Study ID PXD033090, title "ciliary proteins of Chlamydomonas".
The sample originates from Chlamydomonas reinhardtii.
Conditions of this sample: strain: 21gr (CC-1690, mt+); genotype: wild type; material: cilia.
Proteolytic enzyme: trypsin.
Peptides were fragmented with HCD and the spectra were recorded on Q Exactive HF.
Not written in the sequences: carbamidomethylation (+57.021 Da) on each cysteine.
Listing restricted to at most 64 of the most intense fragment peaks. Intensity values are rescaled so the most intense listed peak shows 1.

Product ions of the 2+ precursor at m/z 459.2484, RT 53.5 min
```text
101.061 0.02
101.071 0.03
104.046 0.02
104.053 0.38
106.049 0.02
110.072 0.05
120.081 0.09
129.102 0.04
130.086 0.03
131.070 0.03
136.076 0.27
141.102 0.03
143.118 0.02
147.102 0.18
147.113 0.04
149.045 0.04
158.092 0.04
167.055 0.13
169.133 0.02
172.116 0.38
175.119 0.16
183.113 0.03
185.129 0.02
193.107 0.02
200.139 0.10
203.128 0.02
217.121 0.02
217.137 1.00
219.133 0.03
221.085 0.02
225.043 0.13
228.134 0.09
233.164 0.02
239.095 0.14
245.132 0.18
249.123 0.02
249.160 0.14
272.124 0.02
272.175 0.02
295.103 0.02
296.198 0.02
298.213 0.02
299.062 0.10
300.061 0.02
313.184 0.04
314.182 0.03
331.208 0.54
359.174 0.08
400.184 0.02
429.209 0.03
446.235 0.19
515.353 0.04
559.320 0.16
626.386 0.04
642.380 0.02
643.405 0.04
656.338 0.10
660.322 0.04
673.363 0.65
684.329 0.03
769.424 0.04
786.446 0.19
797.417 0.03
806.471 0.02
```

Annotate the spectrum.
175.12 is y1 +R, 331.21 is y3 +GV, 446.24 is y4 +D, 559.32 is y5 +I, 673.36 is y6 +N, 786.45 is y7 +L, 245.13 is b2 +ML, 359.17 is b3 +N, 158.09 is y1-17, 314.18 is y3-17, 429.21 is y4-17, 656.34 is y6-17, 769.42 is y7-17, 217.14 is a2, 200.14 is LN-28 internal, 228.13 is LN internal, 272.12 is DGV internal, 400.18 is NIDG internal, 104.05 is imm. M

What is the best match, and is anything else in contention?
MLNIDGVR
ID confidence: 99%

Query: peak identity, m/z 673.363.
Ion y6 is the peak at m/z 673.363: the last 6 residues (NIDGVR), charge 1+.

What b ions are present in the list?
b2 and b3.